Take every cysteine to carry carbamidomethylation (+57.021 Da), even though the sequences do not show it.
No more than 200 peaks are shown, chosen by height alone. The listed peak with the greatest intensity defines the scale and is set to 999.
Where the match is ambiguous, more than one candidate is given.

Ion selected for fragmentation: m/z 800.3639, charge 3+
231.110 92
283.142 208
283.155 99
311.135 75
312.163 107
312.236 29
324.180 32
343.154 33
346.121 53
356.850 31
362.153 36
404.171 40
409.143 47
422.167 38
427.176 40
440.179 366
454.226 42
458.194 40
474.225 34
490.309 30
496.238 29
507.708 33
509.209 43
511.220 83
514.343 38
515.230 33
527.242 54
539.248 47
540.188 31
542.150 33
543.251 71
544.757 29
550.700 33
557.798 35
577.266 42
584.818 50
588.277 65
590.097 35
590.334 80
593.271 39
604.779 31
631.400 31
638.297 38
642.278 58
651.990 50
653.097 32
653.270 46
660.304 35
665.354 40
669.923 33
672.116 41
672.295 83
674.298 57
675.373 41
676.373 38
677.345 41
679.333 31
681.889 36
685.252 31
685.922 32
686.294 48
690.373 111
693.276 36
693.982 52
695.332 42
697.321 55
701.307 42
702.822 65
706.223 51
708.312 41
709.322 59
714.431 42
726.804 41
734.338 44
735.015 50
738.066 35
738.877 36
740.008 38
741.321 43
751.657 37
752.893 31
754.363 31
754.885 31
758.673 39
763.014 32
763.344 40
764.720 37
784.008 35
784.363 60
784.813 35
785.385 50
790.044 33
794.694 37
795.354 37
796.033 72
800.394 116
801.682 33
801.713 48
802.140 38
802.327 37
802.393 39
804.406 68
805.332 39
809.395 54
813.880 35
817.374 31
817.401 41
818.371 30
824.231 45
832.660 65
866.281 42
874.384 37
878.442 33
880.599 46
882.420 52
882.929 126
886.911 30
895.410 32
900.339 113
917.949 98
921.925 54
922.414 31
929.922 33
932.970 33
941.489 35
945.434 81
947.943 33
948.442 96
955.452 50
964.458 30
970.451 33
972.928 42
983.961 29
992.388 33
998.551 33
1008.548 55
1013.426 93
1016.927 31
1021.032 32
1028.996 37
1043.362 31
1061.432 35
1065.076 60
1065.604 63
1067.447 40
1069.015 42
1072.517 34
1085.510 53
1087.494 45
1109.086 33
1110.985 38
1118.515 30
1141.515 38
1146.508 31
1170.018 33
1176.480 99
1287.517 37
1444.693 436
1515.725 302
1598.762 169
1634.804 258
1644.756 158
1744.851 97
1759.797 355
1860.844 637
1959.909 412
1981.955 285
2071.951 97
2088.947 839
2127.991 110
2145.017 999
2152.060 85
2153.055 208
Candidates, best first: {"YFEVTDEAPYVHYLSMYGSK": "99%"}
PTMs: none | Elemental formula: C112H155N23O34S | Theoretical neutral mass: 2398.0828 Da | Share of listed intensity explained: 35% | Backbone bonds with an ion: 13 of 19 | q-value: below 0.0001 | Protein: Coronin (coro1a, A0A8C9ZT21) | Location: 315-334 | Residues the ladder does not order: P9-V11, S15-M16, Y17-K20
Peaks accounted for:
283.142  a2
311.135  b2
346.121  internal TDE
422.167  b3-H2O
440.179  b3
454.226  y4
539.248  b4
543.251  y9(2+)
672.295  y6
785.385  y7
794.694  prec-NH3(3+)
813.880  y14-H2O(2+)
921.925  y16-H2O(2+)
922.414  y16-NH3(2+)
948.442  y8
1085.510  y9
1118.515  y19(2+)
1444.693  y12
1515.725  y13
1644.756  y14
1759.797  y15
1860.844  y16
1959.909  y17
2071.951  y18-NH3
2088.947  y18

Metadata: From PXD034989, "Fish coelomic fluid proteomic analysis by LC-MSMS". Enzyme: trypsin. Acquisition instrument: timsTOF Pro.